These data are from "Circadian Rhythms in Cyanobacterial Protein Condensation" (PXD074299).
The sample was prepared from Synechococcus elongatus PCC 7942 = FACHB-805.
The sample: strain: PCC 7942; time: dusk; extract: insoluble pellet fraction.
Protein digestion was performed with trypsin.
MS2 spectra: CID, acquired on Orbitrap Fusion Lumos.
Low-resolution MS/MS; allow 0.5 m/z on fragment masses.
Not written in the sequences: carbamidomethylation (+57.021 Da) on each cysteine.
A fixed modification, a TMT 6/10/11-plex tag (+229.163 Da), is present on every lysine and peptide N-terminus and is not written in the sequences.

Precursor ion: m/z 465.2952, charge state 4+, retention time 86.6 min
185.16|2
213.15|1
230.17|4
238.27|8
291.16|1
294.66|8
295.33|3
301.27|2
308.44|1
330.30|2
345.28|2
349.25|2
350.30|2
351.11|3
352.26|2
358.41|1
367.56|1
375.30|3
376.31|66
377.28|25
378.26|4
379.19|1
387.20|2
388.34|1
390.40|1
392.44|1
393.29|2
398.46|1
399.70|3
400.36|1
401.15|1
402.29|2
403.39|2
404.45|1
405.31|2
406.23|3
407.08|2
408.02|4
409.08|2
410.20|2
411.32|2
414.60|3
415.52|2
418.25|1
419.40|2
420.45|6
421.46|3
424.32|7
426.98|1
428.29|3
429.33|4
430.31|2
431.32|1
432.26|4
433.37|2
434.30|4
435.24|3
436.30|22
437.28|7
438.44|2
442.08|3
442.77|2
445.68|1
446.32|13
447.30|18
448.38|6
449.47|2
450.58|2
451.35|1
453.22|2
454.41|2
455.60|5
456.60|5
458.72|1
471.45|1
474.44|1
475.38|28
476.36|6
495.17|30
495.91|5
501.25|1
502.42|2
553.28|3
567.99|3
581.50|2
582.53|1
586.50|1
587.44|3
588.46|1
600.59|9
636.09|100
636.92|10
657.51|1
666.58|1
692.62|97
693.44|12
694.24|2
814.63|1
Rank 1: LEDIRFPVALVK, probability 99%
Modified residues: only the fixed ones; Chemical formula: C82[13C]8H150N18[15N]2O21; Calculated monoisotopic mass: 1857.1494 Da; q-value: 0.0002; Source protein: Ribulose bisphosphate carboxylase large chain (cbbL, Q31NB3); Location: 132-143; Taxon: Synechococcus elongatus
Fragment assignments:
- b9++, 636.09
- b10++, 692.62
- y1, 376.31
- y2, 475.38
- b8++, 600.59
- y3++ or b3++, 294.66
- y2 13C, 476.36
- b3, 587.44
- y6++, 428.29